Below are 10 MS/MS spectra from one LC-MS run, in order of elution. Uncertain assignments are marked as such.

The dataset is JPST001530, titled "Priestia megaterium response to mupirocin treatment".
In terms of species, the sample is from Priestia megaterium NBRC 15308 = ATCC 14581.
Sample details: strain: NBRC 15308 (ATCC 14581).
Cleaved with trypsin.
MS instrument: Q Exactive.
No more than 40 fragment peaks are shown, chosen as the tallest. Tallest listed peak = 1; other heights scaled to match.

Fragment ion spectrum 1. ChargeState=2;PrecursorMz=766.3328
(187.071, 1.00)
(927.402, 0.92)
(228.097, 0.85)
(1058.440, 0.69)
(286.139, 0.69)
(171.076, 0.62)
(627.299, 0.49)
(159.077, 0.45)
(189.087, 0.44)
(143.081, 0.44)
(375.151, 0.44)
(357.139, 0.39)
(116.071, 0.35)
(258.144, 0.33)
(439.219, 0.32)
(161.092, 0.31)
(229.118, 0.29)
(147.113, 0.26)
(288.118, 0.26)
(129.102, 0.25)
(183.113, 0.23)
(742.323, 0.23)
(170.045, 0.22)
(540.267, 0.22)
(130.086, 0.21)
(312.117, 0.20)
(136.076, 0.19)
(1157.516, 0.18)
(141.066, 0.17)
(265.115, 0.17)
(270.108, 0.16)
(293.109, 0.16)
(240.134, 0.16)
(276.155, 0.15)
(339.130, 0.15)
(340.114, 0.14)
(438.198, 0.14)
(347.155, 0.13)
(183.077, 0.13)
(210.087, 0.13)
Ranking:
- STGEVMGQDSTYEK (99%)
Modifications: none
Annotated peaks: 147.113 y(1), 276.155 y(2), 439.219 y(3), 540.267 y(4), 627.299 y(5), 742.323 y(6), 927.402 y(8), 1058.440 y(9), 1157.516 y(10), 189.087 b(2), 375.151 b(4), 129.102 y(1)-H2O, 130.086 y(1)-NH3, 258.144 y(2)-H2O, 171.076 b(2)-H2O, 228.097 b(3)-H2O, 357.139 b(4)-H2O, 161.092 a(2), 347.155 a(4), 141.066 internal TG-H2O, 159.077 internal TG, 187.071 internal GE, 229.118 internal EV, 265.115 internal TY, 270.108 internal TGE-H2O, 286.139 internal GEV, 288.118 internal TGE, 136.076 immonium Y

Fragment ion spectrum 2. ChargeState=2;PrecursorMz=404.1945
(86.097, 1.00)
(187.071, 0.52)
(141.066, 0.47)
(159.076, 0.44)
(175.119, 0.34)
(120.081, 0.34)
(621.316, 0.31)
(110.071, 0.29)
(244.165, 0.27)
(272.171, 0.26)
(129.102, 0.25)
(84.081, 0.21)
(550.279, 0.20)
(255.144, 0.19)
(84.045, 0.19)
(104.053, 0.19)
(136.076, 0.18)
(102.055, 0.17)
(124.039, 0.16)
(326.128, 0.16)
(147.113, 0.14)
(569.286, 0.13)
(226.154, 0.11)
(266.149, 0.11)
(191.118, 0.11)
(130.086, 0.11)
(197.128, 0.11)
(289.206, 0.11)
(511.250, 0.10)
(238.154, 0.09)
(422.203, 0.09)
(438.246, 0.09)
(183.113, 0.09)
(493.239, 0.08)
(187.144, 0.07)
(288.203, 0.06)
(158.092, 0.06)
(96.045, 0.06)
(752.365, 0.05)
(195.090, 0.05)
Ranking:
- GEAFMPR (95%)
Modifications: none
Annotated peaks: 175.119 y(1), 272.171 y(2), 550.279 y(4), 621.316 y(5), 187.071 b(2), 158.092 y(1)-NH3, 255.144 y(2)-NH3, 159.076 a(2), 84.045 immonium E-H2O, 102.055 immonium E, 104.053 immonium M, 120.081 immonium F

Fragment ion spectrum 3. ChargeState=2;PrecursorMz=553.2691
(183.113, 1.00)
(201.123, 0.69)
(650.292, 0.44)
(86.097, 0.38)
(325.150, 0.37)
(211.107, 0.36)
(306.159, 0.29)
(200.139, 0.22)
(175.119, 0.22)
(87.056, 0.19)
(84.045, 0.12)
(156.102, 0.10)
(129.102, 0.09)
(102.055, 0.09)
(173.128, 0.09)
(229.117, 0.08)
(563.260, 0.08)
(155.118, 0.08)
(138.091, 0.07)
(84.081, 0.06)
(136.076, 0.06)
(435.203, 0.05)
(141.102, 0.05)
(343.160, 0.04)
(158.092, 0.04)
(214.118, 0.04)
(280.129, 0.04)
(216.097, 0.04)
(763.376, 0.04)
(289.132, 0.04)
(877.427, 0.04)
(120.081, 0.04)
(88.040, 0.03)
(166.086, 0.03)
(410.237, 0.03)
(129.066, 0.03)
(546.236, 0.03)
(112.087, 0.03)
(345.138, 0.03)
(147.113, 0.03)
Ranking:
- EVNISQEMR (99%)
Modifications: none
Annotated peaks: 175.119 y(1), 306.159 y(2), 435.203 y(3), 563.260 y(4), 650.292 y(5), 763.376 y(6), 877.427 y(7), 229.117 b(2), 343.160 b(3), 158.092 y(1)-NH3, 289.132 y(2)-NH3, 546.236 y(4)-NH3, 211.107 b(2)-H2O, 325.150 b(3)-H2O, 102.055 a(1), 201.123 a(2), 214.118 internal VN, 216.097 internal SQ, 345.138 internal SQE, 84.045 immonium E-H2O, 86.097 immonium L/I, 87.056 immonium N, 112.087 immonium R-NH3

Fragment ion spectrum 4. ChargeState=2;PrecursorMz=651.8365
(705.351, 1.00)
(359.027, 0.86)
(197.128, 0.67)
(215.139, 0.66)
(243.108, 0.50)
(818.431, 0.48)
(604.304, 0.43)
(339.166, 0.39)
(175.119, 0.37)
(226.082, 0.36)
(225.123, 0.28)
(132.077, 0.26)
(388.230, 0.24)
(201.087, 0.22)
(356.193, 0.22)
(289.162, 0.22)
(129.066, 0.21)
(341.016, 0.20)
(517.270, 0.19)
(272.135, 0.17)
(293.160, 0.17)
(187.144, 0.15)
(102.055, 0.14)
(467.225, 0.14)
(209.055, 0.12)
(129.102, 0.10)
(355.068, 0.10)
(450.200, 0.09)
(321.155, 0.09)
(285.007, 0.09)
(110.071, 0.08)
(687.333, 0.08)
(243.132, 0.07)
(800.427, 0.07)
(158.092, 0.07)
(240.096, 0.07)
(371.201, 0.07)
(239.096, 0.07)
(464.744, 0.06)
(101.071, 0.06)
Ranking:
- EINQLTSEVNR (99%)
Modifications: none
Annotated peaks: 175.119 y(1), 289.162 y(2), 388.230 y(3), 517.270 y(4), 604.304 y(5), 705.351 y(6), 818.431 y(7), 243.132 b(2), 158.092 y(1)-NH3, 272.135 y(2)-NH3, 371.201 y(3)-NH3, 687.333 y(6)-H2O, 800.427 y(7)-H2O, 464.744 y(8)-H2O^2, 225.123 b(2)-H2O, 339.166 b(3)-H2O, 467.225 b(4)-H2O, 102.055 a(1), 215.139 a(2), 243.108 internal NQ, 356.193 internal INQ, 101.071 immonium Q

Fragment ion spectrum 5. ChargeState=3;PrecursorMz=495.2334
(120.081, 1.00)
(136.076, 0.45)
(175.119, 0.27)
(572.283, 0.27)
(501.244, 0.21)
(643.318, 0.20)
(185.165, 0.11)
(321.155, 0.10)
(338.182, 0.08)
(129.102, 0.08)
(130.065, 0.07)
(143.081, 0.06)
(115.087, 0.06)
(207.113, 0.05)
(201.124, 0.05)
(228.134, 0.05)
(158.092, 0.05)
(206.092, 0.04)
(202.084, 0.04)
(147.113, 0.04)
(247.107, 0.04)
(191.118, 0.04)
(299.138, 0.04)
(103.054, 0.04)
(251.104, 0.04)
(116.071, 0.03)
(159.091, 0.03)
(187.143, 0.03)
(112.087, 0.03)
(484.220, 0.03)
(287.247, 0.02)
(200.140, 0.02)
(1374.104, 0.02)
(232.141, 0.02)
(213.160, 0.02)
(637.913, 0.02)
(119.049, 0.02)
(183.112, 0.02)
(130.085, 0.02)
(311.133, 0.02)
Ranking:
- TSNLDYFAAYYR (90%)
Modifications: none
Annotated peaks: 175.119 y(1), 338.182 y(2), 501.244 y(3), 572.283 y(4), 643.318 y(5), 158.092 y(1)-NH3, 321.155 y(2)-NH3, 484.220 y(3)-NH3, 115.087 internal AA-CO, 143.081 internal AA, 200.140 internal NL-CO, 202.084 internal SN, 228.134 internal NL, 112.087 immonium R-NH3, 120.081 immonium F, 136.076 immonium Y

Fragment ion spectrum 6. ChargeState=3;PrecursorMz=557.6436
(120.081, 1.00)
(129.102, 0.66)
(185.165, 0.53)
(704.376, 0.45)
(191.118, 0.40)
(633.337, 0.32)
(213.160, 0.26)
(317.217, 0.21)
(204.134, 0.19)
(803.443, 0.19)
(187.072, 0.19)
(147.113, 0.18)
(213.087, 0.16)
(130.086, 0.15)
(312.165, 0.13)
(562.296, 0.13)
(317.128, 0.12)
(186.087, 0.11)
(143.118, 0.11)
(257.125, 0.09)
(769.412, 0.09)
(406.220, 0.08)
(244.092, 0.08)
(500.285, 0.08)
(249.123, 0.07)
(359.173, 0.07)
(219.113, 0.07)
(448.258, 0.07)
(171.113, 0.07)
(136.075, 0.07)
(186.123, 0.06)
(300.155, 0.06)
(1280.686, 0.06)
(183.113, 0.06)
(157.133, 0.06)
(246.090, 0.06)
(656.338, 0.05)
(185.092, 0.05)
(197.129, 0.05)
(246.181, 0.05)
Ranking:
- LVLAGEGEVVAANMLGK (99%)
Modifications: none
Annotated peaks: 147.113 y(1), 204.134 y(2), 317.217 y(3), 448.258 y(4), 562.296 y(5), 633.337 y(6), 704.376 y(7), 803.443 y(8), 213.160 b(2), 769.412 b(8), 129.102 y(1)-H2O, 130.086 y(1)-NH3, 186.123 y(2)-H2O, 185.165 a(2), 143.118 internal VA-CO, 171.113 internal VA, 186.087 internal AN, 187.072 internal GE, 244.092 internal GEG, 246.090 internal NM, 257.125 internal AAN, 317.128 internal ANM, 359.173 internal NML

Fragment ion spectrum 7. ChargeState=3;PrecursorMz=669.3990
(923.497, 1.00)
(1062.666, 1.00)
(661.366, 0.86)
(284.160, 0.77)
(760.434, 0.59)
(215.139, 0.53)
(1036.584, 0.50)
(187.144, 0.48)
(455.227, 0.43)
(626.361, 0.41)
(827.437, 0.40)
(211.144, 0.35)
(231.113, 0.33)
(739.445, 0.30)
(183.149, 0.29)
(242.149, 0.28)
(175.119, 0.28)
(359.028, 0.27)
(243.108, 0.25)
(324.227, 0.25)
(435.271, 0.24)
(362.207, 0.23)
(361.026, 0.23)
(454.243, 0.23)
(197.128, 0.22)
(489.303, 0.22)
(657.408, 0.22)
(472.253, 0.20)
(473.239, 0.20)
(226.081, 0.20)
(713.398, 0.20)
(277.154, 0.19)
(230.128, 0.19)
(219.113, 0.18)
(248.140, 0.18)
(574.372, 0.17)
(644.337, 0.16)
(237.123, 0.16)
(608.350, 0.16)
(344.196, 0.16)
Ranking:
- QFLTIQNVPLIIHTLQK (90%)
Modifications: none
Annotated peaks: 489.303 y(4), 626.361 y(5), 739.445 y(6), 1062.666 y(9), 608.350 y(5)-H2O, 472.253 b(4)-H2O, 473.239 b(4)-NH3, 713.398 b(6)-H2O, 827.437 b(7)-H2O, 248.140 a(2), 324.227 internal PLI, 344.196 internal FLT-H2O, 362.207 internal FLT, 574.372 internal PLIIH
Likely also present: STILYVPEFLR (2+), giving 175.119 y(1), 435.271 y(3), 661.366 y(5), 760.434 y(6), 923.497 y(7), 1036.584 y(8)

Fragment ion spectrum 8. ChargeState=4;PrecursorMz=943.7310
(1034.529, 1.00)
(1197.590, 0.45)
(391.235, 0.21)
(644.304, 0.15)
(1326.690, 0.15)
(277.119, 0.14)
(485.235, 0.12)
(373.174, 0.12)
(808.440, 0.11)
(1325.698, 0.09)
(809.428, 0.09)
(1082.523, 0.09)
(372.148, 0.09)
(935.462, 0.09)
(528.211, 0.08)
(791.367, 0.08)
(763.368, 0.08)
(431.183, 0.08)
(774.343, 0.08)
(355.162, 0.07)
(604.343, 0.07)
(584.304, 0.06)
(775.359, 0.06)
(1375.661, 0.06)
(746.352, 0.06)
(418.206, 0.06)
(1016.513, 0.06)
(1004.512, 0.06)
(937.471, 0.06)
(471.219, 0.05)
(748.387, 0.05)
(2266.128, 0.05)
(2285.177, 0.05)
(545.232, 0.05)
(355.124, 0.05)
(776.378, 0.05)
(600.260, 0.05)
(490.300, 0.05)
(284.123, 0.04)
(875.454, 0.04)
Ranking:
- GISDIDTSVTKEELFEVNQELVKYPEGFNVFPK (90%)
Modifications: none
Annotated peaks: 391.235 y(3), 490.300 y(4), 604.343 y(5), 808.440 y(7), 937.471 y(8), 1034.529 y(9), 1197.590 y(10), 1325.698 y(11), 1004.512 y(17)^2, 373.174 b(4), 1375.661 b(13), 1016.513 y(9)-H2O, 2266.128 y(19)-H2O, 355.162 b(4)-H2O, 277.119 internal FE, 284.123 internal PEG, 418.206 internal GFNV, 471.219 internal EVNQ, 485.235 internal NQEL, 545.232 internal PEGFN, 644.304 internal PEGFNV, 1326.690 y(11) M+1

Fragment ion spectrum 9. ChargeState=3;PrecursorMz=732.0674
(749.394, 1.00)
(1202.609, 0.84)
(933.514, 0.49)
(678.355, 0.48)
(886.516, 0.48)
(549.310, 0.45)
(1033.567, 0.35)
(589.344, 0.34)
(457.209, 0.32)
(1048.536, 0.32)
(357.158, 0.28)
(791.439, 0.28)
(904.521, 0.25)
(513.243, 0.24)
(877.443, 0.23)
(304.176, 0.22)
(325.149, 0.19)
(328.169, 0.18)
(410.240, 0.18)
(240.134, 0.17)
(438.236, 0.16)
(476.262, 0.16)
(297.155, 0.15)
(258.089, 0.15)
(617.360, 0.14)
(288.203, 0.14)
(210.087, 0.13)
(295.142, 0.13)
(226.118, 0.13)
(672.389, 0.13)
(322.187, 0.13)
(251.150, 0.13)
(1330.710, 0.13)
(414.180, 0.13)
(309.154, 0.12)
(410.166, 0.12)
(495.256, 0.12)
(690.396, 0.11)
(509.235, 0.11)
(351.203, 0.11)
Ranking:
- HIAPGITTIELDAIAENFIR (99%)
Modifications: none
Annotated peaks: 288.203 y(2), 549.310 y(4), 678.355 y(5), 749.394 y(6), 933.514 y(8), 1048.536 y(9), 251.150 b(2), 322.187 b(3), 476.262 b(5), 589.344 b(6), 690.396 b(7), 791.439 b(8), 904.521 b(9), 1033.567 b(10), 304.176 b(3)-H2O, 886.516 b(9)-H2O, 226.118 internal APG

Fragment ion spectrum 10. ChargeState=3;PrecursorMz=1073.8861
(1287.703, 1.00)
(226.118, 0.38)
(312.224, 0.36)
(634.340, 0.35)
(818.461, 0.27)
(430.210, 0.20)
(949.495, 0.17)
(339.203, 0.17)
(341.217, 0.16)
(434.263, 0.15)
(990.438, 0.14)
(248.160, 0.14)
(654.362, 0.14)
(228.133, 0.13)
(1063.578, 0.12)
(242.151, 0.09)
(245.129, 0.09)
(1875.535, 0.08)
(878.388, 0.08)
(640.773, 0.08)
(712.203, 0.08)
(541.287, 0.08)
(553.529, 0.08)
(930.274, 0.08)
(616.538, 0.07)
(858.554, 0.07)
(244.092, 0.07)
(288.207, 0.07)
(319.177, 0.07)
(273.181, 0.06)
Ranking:
- VIVAGLDQDFKGEPFGQMPQLMAIAESVTK (60%)
- something unlisted (40%)
Annotated peaks: 248.160 y(2), 434.263 y(4), 634.340 y(6), 818.461 y(8), 949.495 y(9), 1287.703 y(12), 312.224 b(3), 226.118 internal PQ, 228.133 internal VAG, 242.151 internal QL, 244.092 internal DQ, 245.129 internal PF, 339.203 internal PQL, 341.217 internal IVAG, 430.210 internal PFGQ, 654.362 internal PQLMAI